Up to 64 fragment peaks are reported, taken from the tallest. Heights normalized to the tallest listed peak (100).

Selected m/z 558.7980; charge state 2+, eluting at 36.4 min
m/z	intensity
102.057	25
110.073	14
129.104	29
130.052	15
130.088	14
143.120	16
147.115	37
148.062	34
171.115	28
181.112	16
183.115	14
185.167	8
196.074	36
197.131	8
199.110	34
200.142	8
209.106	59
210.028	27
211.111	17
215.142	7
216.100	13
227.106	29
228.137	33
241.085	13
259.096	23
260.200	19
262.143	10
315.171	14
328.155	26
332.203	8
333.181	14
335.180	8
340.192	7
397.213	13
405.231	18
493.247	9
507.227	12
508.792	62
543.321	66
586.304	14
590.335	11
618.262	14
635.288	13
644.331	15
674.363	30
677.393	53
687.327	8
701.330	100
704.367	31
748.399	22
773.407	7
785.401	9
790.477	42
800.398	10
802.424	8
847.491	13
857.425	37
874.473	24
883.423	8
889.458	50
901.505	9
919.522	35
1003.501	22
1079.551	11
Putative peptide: INSQMPLADK, probability 99%
Elemental formula: C47H81N13O16S
Calculated mass: 1115.5645 Da
Share of listed intensity explained: 27%
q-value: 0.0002
Order not fixed by the main ion series: P6-L7
Peak assignments: y5 543.321, y8 889.458, y1 147.115, b2 228.137, y6 674.363, y1-H2O 129.104, y9 1003.501, b2-NH3 211.111, b3 315.171, y3 333.181, y1-NH3 130.088, int(PLAD) 397.213, y2 262.143, y9-H2O²⁺ 493.247, y7-NH3 785.401, a2 200.142, y7 802.424
Looks chimeric with: TPEISTTQIK/2 at m/z 559.32, with b2 199.110, y2 260.200, b3 328.155, y6 677.393, y7 790.477, y8 919.522

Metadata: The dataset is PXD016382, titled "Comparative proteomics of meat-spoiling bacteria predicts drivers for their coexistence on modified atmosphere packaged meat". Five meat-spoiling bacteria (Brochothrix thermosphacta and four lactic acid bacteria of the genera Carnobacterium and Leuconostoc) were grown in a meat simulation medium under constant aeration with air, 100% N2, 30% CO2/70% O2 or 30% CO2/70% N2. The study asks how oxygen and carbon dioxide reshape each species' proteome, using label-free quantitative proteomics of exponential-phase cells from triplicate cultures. Experimental condition: material: bacterial cells; medium: meat simulation medium; time: exponential growth phase. The protease used was trypsin. Measured on Q Exactive HF-X (HCD).